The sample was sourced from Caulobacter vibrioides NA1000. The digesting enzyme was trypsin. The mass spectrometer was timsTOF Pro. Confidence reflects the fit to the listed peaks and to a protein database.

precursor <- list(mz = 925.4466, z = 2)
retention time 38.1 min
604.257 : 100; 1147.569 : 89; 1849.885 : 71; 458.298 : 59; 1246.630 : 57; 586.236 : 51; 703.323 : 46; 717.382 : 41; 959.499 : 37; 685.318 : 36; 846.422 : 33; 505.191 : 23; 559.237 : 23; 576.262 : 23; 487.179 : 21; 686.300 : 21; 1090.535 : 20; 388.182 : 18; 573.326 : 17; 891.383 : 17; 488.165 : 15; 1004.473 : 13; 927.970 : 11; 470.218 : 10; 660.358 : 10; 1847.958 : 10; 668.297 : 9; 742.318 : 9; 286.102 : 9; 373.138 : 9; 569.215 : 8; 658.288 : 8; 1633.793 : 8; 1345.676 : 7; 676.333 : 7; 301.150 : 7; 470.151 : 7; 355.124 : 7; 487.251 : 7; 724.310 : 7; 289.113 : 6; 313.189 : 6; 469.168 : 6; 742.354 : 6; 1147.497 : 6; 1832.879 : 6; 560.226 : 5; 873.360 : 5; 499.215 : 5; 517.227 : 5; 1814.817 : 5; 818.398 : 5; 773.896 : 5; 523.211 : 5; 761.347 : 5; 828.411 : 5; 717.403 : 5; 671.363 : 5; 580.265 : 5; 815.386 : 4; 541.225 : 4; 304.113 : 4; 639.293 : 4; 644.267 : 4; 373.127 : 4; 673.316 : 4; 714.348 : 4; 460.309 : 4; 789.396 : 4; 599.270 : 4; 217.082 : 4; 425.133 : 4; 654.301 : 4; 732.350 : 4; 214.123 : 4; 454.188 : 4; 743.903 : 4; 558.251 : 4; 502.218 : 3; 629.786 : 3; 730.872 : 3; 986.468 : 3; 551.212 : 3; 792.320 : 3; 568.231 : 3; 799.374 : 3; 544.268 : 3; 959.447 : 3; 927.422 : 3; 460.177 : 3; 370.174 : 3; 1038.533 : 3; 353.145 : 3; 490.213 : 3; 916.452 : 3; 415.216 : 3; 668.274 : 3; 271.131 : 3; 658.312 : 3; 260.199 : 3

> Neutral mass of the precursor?
Neutral mass: 1848.879 Da; formula: (m/z − 1.00728) × 2.

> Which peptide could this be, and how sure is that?
#1 SESSNVVGMIEGSDPTLK (confidence 0.99)

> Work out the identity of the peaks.
260.199	y2
458.298	y4
573.326	y5
660.358	y6
717.382	y7
846.422	y8
959.499	y9
1090.535	y10
1147.569	y11
1246.630	y12
773.896	y15^2
1633.793	y16
217.082	b2
304.113	b3
505.191	b5
604.257	b6
703.323	b7
891.383	b9
1004.473	b10
828.411	y8-H2O
286.102	b3-H2O
373.138	b4-H2O
487.179	b5-H2O
488.165	b5-NH3
586.236	b6-H2O
685.318	b7-H2O
686.300	b7-NH3
873.360	b9-H2O
986.468	b10-H2O
576.262	a6
916.452	precursor-H2O^2
1849.885	precursor
289.113	int. SSN
301.150	int. SNV
313.189	int. NVV
388.182	int. SSNV